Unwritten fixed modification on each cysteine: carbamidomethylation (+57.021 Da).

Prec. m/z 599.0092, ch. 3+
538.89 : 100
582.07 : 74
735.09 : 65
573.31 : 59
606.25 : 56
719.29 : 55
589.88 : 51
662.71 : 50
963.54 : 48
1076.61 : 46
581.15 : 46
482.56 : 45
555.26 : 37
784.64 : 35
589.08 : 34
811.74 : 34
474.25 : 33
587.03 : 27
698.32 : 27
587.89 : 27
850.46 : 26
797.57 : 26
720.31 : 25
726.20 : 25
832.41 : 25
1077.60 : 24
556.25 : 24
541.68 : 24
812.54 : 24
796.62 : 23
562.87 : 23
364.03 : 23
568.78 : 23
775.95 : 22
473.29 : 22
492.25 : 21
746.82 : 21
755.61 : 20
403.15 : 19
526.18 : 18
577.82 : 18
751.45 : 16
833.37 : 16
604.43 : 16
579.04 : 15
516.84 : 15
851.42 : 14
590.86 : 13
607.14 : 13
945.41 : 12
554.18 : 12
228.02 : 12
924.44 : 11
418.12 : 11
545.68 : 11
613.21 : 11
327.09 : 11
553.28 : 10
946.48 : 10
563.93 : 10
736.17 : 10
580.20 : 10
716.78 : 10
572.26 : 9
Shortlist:
1. LNVPVDLVLLLNQCGK, 99%
Chemical formula: C80H139N21O23S
Theoretical neutral mass: 1794.0073 Da
Precursor error: -0.9 ppm
Intensity explained: 45%
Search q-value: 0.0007
Peak annotations:
538.89 : 100 [b10(2+)]
582.07 : 74 [none]
735.09 : 65 [y13(2+)]
573.31 : 59 [none]
606.25 : 56 [y5]
719.29 : 55 [y6]
589.88 : 51 [none]
662.71 : 50 [none]
963.54 : 48 [b9]
1076.61 : 46 [b10]
581.15 : 46 [none]
482.56 : 45 [b9(2+)]
555.26 : 37 [none]
784.64 : 35 [y14(2+)]
589.08 : 34 [none]
811.74 : 34 [none]
474.25 : 33 [y4-18]
587.03 : 27 [none]
698.32 : 27 [none]
587.89 : 27 [none]
850.46 : 26 [b8]
797.57 : 26 [none]
720.31 : 25 [y6+i]
726.20 : 25 [none]
832.41 : 25 [y7]
1077.60 : 24 [b10+i]
556.25 : 24 [none]
541.68 : 24 [none]
812.54 : 24 [none]
796.62 : 23 [b14(2+)]
562.87 : 23 [none]
364.03 : 23 [y3]
568.78 : 23 [none]
775.95 : 22 [none]
473.29 : 22 [y8(2+) or b9-18(2+)]
492.25 : 21 [y4]
746.82 : 21 [none]
755.61 : 20 [none]
403.15 : 19 [none]
526.18 : 18 [none]
577.82 : 18 [none]
751.45 : 16 [b7]
833.37 : 16 [y7+i]
604.43 : 16 [none]
579.04 : 15 [none]
516.84 : 15 [none]
851.42 : 14 [b8+i]
590.86 : 13 [none]
607.14 : 13 [y5+i]
945.41 : 12 [y8]
554.18 : 12 [none]
228.02 : 12 [b2]
924.44 : 11 [none]
418.12 : 11 [none]
545.68 : 11 [none]
613.21 : 11 [none]
327.09 : 11 [b3]
553.28 : 10 [none]
946.48 : 10 [none]
563.93 : 10 [none]
736.17 : 10 [none]
580.20 : 10 [none]
716.78 : 10 [none]
572.26 : 9 [none]

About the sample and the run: Enzymatic digestion was performed using trypsin. Precursors were fragmented using CID. Expect fragment mass errors of up to 0.5 m/z.